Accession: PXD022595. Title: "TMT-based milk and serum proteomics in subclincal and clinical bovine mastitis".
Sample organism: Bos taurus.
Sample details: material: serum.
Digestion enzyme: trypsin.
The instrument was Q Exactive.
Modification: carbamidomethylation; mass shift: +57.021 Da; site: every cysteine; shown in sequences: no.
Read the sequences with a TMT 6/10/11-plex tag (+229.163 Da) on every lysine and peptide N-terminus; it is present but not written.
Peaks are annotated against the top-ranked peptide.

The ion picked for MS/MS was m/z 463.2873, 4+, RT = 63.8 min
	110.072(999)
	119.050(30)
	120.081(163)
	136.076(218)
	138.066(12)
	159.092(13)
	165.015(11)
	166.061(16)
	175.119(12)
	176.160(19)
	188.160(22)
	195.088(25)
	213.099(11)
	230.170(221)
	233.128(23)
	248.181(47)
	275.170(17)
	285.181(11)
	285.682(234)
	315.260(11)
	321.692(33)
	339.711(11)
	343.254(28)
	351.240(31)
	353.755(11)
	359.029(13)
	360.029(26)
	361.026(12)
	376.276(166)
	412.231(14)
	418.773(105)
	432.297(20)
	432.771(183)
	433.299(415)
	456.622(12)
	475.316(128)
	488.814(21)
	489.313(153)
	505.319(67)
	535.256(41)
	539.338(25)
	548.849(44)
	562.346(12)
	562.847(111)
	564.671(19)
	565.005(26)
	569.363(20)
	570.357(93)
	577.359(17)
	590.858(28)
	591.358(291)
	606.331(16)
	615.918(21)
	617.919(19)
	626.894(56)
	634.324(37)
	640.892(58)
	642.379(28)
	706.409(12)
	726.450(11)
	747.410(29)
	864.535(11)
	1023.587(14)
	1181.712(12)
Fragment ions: y1 +K 376.276, y2 +G 433.299, y3 +H 570.357, y3(2+) 285.682, y5 +GV 726.450, b3(2+) +GKG 351.240, b4 +Y 864.535, b4(2+) 432.771, b5(2+) +I 489.313, b6(2+) +F 562.847, b7 +G 1181.712, b7(2+) 591.358, b8(2+) +V 640.892, int HG 195.088, H immonium 110.072, F immonium 120.081, Y immonium 136.076, intact tag 230.170
Putative peptide: GKGYIFGVHGK (confidence 99%)
Modifications: only the fixed ones; Theoretical neutral mass: 1849.1183 Da; Cleavages seen: 8 of 10; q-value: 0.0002